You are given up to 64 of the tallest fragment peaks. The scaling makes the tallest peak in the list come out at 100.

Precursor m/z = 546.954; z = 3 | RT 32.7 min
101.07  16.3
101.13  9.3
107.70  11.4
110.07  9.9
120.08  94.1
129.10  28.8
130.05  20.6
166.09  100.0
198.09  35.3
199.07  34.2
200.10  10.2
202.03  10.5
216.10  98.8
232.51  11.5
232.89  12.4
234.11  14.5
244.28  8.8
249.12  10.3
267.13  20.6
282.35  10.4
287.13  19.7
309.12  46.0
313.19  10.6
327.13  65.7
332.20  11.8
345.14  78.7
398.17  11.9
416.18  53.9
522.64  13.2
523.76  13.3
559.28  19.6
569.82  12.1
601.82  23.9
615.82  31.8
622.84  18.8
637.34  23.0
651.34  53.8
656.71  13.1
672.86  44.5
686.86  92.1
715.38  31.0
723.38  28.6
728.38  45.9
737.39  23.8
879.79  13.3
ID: LSHGRSRDHAIAATF
Probability correct: 99%
Theoretical neutral mass: 1637.8386 Da; Matched intensity: 38%; Bonds covered: 6 of 14; Species: Homo sapiens; Order not fixed by the main ion series: L1-H9
Interpreted peaks:
H immonium	110.07
F immonium	120.08
y1	166.09
y2-18	249.12
y2	267.13
b9(2+)	523.76
b10(2+)	559.28
b11(2+)	615.82
b12(2+)	651.34
b13(2+)	686.86
b14-18(2+)	728.38
b14(2+)	737.39

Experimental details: The sample comes from Homo sapiens. Sample conditions: material: prefrontal cortex, sarkosyl-insoluble filament extract; clinical group: FTLD-TDP type C; extract: sarkosyl-insoluble, chymotrypsin digest; fraction: 5. The protease here was chymotrypsin. The mass spectrometer used was Q Exactive Plus, with HCD as the fragmentation method.